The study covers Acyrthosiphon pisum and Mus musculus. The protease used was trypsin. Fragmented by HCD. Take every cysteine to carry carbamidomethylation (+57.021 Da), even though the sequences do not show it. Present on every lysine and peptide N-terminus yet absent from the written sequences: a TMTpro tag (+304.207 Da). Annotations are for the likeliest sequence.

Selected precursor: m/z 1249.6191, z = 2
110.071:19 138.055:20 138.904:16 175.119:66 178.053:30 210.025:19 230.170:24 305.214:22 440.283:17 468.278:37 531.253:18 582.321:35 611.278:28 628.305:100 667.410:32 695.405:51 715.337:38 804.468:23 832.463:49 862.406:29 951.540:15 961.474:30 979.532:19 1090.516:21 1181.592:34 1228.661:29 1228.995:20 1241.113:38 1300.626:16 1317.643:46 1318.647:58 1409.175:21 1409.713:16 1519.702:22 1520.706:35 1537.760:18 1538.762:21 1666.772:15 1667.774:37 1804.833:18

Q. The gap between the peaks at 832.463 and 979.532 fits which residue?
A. Measured gap 147.069 versus residue mass 147.068: a match to phenylalanine (F).

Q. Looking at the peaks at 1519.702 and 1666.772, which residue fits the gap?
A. The gap amounts to 147.070; the matching residue is phenylalanine (F) at residue mass 147.068.

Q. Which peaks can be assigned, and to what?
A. H immonium (110.071), y_1 (175.119), whole tag (305.214), a_1 (440.283), b_1 (468.278), y_5 (531.253), b_3 (582.321), y_6-NH3 (611.278), y_6 (628.305), a_4 (667.410), b_4 (695.405), y_7 (715.337), a_5 (804.468), b_5 (832.463), y_8 (862.406), a_6 (951.540), y_9 (961.474), b_6 (979.532), y_10 (1090.516), b_8 (1181.592), parent-NH3^2 (1241.113), y_12-NH3 (1300.626), y_12 (1317.643), y_12+i (1318.647), y_14 (1519.702), y_14+i (1520.706), b_11 (1537.760), b_11+i (1538.762), y_15 (1666.772)

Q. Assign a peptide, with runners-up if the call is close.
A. YGGLHFSDQVEVFSPPGSDR 99%